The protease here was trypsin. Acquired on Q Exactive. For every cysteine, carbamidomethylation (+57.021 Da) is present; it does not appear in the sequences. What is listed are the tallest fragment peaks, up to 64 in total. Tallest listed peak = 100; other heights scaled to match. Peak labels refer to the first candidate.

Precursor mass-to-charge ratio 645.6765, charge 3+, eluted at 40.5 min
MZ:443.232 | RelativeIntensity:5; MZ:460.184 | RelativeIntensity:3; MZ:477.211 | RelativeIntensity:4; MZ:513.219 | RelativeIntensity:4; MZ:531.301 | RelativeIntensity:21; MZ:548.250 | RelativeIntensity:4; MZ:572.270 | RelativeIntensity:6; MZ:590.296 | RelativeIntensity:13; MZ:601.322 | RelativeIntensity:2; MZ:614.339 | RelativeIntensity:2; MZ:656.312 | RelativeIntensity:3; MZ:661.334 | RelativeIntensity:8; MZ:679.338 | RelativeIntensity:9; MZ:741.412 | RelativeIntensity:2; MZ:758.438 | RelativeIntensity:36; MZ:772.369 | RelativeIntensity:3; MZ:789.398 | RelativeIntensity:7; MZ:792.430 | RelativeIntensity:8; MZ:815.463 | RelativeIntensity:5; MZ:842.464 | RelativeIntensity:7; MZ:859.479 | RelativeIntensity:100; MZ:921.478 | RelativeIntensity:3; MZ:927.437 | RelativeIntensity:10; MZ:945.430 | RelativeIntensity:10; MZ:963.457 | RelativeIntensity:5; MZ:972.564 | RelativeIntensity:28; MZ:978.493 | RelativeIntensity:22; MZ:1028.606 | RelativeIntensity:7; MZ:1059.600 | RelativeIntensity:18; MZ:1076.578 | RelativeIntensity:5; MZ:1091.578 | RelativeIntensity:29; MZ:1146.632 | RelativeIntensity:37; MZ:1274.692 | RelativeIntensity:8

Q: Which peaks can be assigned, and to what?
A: 443.23 (b5), 531.30 (y4), 590.30 (b6), 661.33 (b7), 741.41 (y6-NH3), 758.44 (y6), 772.37 (b8-NH3), 789.40 (b8), 842.46 (y7-NH3), 859.48 (y7), 963.46 (b10), 972.56 (y8), 1059.60 (y9), 1146.63 (y10), 1274.69 (y11)

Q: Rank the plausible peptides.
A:
#1 ITGGNFAQSSITINGWLR (very strong)

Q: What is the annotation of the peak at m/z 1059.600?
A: At m/z 1059.600: y9, corresponding to the last 9 residues (SITINGWLR), charge 1+.

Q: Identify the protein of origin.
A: Photosystem I P700 chlorophyll a apoprotein A1 (psaA, P56766), residues 629 to 646 (shared; other genes: 1).

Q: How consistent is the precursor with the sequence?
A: Referenced to the computed m/z of 645.6743, the error is +3.4 ppm.